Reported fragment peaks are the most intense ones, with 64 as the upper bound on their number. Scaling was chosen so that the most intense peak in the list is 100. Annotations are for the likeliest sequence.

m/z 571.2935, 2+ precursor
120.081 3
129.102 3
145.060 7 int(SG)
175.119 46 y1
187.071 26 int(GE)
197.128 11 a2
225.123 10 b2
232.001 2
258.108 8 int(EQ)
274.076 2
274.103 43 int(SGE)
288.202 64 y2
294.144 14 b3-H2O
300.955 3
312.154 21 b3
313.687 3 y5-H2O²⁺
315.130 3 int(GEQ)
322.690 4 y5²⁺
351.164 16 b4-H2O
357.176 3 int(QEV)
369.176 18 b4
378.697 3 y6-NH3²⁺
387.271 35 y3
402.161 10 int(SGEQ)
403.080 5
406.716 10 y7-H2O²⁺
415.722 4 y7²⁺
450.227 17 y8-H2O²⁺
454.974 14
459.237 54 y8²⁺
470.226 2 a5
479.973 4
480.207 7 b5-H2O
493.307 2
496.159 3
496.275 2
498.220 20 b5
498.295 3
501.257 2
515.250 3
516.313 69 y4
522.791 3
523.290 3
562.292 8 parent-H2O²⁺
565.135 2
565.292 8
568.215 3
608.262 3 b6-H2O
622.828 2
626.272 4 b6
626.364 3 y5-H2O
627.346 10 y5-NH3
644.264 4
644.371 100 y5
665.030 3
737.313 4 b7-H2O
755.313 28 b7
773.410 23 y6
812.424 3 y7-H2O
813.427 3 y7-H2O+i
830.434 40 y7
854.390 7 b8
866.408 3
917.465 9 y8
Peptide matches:
  [Gln->pyro-Glu]-QLSGEQEVLR, 99%
PTMs: cyclisation to pyroglutamate on the N-terminus
Formula: C48H80N14O18
Intensity explained: 90%
Protein match: C-Jun-amino-terminal kinase-interacting protein 3 (MAPK8IP3, Q9UPT6)
Position in protein: 450-459
Order not shown by the fragments: Q1-L2

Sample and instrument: The sample under study is from Homo sapiens. Fragmented by HCD.